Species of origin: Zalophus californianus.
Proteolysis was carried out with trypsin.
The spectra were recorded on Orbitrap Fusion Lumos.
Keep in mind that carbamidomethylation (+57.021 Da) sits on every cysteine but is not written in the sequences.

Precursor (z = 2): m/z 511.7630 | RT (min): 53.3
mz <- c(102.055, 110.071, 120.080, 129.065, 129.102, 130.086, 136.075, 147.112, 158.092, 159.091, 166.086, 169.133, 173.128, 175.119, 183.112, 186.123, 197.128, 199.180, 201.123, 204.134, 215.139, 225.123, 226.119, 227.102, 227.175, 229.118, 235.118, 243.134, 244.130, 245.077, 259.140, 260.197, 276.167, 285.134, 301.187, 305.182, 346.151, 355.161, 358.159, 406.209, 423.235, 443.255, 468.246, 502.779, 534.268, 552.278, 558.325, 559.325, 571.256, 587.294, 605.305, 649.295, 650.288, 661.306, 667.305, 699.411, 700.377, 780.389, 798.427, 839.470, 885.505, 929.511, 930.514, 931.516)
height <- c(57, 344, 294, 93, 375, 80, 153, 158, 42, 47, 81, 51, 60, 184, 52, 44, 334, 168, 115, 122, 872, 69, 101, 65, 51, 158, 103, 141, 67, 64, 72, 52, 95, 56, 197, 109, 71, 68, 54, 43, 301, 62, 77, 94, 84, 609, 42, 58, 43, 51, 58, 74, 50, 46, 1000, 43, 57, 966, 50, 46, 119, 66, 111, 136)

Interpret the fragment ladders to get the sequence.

For the precursor at m/z 511.7630 in charge state 2+, the neutral mass is 1021.511 Da.

y ladder, read from the C-terminal end, beginning with water plus a proton (19.018):
y1 175.119: +156.101 = R
y2 276.167: +101.048 = T
y3 423.235: +147.068 = F
y4 552.278: +129.043 = E
y5 667.305: +115.027 = D
y6 780.389: +113.084 = L/I
Mass difference, last y ion to MH+: 242.13 = a gap that may be E + L/I, or K + N (this step gives no order)

Partial sequence: <242.13>LDEFTR. Any L could be I.

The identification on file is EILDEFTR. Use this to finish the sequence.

242.13: EI, 242.127 by calculation
Whole peptide: calculated 1021.508 Da, measured 1021.511.

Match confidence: 99%
Identified fragments:
102.055,a1
120.080,imm. F
158.092,y1-NH3
175.119,y1
199.180,internal IL-CO
201.123,internal LD-CO
215.139,a2
225.123,b2-H2O
227.175,internal IL
229.118,internal LD
243.134,b2
245.077,internal DE
259.140,y2-NH3
276.167,y2
358.159,internal LDE
406.209,y3-NH3
423.235,y3
534.268,y4-H2O
552.278,y4
649.295,y5-H2O
667.305,y5
780.389,y6